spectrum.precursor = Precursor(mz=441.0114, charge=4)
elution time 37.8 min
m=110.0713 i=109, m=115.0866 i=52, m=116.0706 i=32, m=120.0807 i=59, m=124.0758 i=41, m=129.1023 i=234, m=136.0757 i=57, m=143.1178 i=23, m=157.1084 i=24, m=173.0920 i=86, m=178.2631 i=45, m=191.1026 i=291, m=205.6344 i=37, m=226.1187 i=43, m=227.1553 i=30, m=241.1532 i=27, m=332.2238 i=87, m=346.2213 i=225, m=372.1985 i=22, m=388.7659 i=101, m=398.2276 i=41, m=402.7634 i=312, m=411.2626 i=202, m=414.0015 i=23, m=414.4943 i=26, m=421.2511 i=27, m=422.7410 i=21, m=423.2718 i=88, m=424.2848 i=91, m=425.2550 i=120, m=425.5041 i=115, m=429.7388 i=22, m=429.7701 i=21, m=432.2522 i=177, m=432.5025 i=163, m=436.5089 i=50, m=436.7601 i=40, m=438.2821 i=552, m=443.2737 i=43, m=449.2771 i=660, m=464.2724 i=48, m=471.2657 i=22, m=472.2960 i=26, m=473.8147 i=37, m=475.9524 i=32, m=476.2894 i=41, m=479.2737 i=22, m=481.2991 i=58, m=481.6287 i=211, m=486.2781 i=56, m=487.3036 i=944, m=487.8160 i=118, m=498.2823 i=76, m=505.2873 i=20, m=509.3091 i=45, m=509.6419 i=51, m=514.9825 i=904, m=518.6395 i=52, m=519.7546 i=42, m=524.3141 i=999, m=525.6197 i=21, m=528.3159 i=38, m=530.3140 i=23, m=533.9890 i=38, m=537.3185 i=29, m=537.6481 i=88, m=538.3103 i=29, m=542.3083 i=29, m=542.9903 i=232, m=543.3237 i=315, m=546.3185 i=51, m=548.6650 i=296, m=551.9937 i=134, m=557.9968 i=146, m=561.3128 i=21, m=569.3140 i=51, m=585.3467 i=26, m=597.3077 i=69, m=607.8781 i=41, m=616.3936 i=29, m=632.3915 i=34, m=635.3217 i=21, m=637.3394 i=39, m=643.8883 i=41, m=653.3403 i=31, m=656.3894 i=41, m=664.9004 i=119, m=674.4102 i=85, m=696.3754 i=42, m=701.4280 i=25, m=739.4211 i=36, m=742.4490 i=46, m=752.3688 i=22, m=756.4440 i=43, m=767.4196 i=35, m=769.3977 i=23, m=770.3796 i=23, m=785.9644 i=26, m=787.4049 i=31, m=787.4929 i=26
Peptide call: RPRAPIIAVTRNPQTA [0.99]
Error: -0.2 ppm; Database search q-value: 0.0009; Source protein: Pyruvate kinase PKM (PKM, P14618); Precursor neutral mass: 1760.016 Da; Residues the ladder does not order: R1-R3, P5-I6, T10-R11
Peak annotations: 173.0920 -> y2-H2O+ | 191.1026 -> y2+ | 205.6344 -> b3++ | 226.1187 -> int. PQ | 241.1532 -> b4++ | 346.2213 -> b6++ | 372.1985 -> int. TRN | 402.7634 -> b7++ | 411.2626 -> b11+++ | 429.7701 -> b8-NH3++ | 436.5089 -> prec-H2O++++ | 436.7601 -> prec-H2O++++ iso1 | 438.2821 -> b8++ | 449.2771 -> b12+++ | 464.2724 -> b4-NH3+ | 471.2657 -> int. VTRN | 481.2991 -> b4+ | 481.6287 -> b13+++ | 487.8160 -> b9++ | 524.3141 -> b14+++ | 557.9968 -> b15+++ | 607.8781 -> b11-NH3++ | 616.3936 -> b11++ | 664.9004 -> b12-NH3++ | 674.4102 -> b6-NH3+ | 769.3977 -> y7-H2O+ | 770.3796 -> y7-NH3+ | 785.9644 -> b14++ | 787.4049 -> y7+ | 787.4929 -> b7-NH3+

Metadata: The origin of the sample is Homo sapiens. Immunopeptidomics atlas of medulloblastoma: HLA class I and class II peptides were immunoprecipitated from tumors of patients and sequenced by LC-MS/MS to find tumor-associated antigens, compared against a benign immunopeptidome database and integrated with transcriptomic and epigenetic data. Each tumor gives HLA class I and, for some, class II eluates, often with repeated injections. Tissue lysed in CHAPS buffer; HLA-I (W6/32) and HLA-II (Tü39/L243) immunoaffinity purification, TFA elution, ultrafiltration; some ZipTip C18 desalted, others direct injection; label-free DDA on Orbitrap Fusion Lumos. Sample conditions: material: brain tumor tissue; clinical group: medulloblastoma; extract: HLA class II immunoprecipitation (Tü39 and L243). Digestion protocol: none (no protease). The instrument was Orbitrap Fusion Lumos, and the fragmentation method was HCD.